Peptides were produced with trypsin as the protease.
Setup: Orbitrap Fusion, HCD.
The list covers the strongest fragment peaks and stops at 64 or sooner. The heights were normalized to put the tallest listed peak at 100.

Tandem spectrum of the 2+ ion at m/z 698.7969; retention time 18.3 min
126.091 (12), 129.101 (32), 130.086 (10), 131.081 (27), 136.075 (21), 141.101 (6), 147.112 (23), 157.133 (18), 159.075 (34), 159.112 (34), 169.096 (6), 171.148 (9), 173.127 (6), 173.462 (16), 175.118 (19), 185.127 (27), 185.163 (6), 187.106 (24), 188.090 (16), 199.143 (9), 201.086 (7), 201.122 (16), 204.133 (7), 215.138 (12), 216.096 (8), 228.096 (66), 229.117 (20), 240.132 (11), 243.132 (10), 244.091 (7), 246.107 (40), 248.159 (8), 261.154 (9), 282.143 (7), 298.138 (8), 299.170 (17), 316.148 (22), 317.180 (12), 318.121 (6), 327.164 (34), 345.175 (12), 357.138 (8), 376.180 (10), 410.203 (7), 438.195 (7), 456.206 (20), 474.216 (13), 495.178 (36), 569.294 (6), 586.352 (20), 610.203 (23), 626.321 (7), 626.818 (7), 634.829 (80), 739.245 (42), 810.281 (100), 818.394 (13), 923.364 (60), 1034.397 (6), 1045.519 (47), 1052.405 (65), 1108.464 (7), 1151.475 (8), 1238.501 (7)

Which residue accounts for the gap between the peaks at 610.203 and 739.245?
The residue matching the gap of 129.042 is glutamate (E), residue mass 129.043.

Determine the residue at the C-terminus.
Residue: arginine (R).

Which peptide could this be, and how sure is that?
SASVEIAEDC[+57.0215]C[+57.0215]R, probability 0.99

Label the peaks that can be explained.
810.281 [y6], 228.096 [b3-18], 1052.405 [y8], 923.364 [y7], 739.245 [y5], 246.107 [b3], 495.178 [y3], 159.075 [b2], 159.112 [internal SV-28], 327.164 [b4-18], 131.081 [a2], 185.127 [internal IA], 187.106 [internal SV], 610.203 [y4], 316.148 [internal SVE], 229.117 [internal VE], 456.206 [b5-18], 175.118 [y1], 157.133 [internal IA-28], 201.122 [internal VE-28], 474.216 [b5], 215.138 [internal EI-28], 317.180 [a4], 345.175 [b4], 243.132 [internal EI], 1151.475 [y9], 298.138 [internal SVE-18], 1238.501 [y10], 201.086 [internal AE], 569.294 [b6-18], 169.096 [internal SV-18], 318.121 [y2-17], 1034.397 [y8-18]

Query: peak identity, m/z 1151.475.
Ion y9 is the peak at m/z 1151.475: the last 9 residues (VEIAEDCCR), charge 1+.

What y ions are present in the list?
y1, y3, y4, y5, y6, y7, y8, y9 and y10.

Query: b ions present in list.
b2, b3, b4 and b5.